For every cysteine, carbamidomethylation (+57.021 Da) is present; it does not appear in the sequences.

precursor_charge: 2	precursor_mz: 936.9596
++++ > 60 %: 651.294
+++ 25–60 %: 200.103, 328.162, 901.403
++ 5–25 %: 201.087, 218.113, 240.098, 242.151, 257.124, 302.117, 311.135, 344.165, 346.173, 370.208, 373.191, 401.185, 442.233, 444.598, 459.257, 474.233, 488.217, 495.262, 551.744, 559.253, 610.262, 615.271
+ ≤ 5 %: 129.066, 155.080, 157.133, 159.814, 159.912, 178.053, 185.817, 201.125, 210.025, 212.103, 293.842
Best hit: GPM[Oxidation]VSAQESQAQAILQQA
Confidence: likely
Other possibilities: GP[Oxidation]MVSAQESQAQAILQQA, long shot
The site of the modification is ambiguous.
Species: Homo sapiens
Explained peaks, taking the likeliest candidate:
- b2, 155.080
- y2-18, 200.103
- y2-17, 201.087
- y2, 218.113
- b3, 302.117
- y3-18, 328.162
- int. PM[Oxidation]V, 344.165
- y3, 346.173
- int. LQQ, 370.208
- a4, 373.191
- b4, 401.185
- y4-17, 442.233
- y4, 459.257
- b5, 488.217
- b6, 559.253

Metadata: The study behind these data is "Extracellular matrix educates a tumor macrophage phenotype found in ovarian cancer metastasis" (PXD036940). organism=Homo sapiens. Conditions of this sample: clinical group: ovarian cancer metastasis; extract: ECM enrichment, urea solubilization, trypsin digest. The digestion used trypsin. Acquisition was done on Q Exactive.